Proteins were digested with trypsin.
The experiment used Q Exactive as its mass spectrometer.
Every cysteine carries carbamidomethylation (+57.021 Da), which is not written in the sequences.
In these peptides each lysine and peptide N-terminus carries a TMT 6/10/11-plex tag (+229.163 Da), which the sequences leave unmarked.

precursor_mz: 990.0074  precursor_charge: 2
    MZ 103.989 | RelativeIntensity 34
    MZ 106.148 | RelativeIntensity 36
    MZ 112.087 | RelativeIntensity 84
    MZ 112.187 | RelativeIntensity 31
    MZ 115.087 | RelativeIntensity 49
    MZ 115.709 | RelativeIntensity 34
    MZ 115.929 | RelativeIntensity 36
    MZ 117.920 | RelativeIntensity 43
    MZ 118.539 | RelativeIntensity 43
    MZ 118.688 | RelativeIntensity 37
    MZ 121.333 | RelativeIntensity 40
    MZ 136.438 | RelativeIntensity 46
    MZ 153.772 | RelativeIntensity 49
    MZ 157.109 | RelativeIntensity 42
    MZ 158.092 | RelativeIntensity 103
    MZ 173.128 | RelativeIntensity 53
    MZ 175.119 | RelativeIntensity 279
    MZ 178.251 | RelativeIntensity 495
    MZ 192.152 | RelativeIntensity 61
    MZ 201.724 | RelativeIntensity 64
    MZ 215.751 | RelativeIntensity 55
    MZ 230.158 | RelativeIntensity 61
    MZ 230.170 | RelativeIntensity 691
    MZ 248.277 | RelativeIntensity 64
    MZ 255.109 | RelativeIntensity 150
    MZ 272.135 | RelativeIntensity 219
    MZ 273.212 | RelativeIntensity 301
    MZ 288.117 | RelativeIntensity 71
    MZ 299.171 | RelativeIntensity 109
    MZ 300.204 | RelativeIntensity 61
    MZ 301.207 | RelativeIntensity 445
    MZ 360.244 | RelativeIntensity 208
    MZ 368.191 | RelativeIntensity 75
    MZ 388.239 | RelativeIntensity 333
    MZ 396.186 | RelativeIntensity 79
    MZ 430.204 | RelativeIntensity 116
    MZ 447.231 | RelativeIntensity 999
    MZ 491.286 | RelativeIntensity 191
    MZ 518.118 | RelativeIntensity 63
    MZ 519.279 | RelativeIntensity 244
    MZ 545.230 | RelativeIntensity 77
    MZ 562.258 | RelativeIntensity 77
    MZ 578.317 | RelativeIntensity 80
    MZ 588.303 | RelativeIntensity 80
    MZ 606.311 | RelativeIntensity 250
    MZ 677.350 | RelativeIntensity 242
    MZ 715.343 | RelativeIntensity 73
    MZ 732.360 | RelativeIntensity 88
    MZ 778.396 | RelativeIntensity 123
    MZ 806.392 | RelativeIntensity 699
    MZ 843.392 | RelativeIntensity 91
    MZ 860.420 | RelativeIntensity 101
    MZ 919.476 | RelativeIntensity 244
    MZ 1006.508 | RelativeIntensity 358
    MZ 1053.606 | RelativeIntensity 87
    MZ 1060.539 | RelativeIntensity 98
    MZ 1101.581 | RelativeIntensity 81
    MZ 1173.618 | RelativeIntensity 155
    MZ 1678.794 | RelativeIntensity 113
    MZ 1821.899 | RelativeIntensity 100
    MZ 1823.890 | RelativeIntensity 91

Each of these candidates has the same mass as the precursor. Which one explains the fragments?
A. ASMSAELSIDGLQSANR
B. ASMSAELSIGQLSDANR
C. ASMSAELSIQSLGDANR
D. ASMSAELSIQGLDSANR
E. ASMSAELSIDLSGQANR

Option D. Matched b and y ions per candidate: 14 for A, 14 for B, 14 for C, 16 for D and 13 for E.

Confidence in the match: high
Explained peaks:
175.12 → y1
447.23 → y4
562.26 → y5
732.36 → y7
860.42 → y8
1060.54 → y10
1173.62 → y11
1678.79 → y16
301.21 → b1
388.24 → b2
519.28 → b3
606.31 → b4
677.35 → b5
806.39 → b6
919.48 → b7
1006.51 → b8
157.11 → y1-H2O
158.09 → y1-NH3
272.14 → y2-NH3
430.20 → y4-NH3
545.23 → y5-NH3
715.34 → y7-NH3
843.39 → y8-NH3
588.30 → b4-H2O
1101.58 → b9-H2O
273.21 → a1
360.24 → a2
491.29 → a3
578.32 → a4
778.40 → a6
288.12 → SAE internal
299.17 → IQG internal
112.09 → imm R-NH3
230.17 → tag ion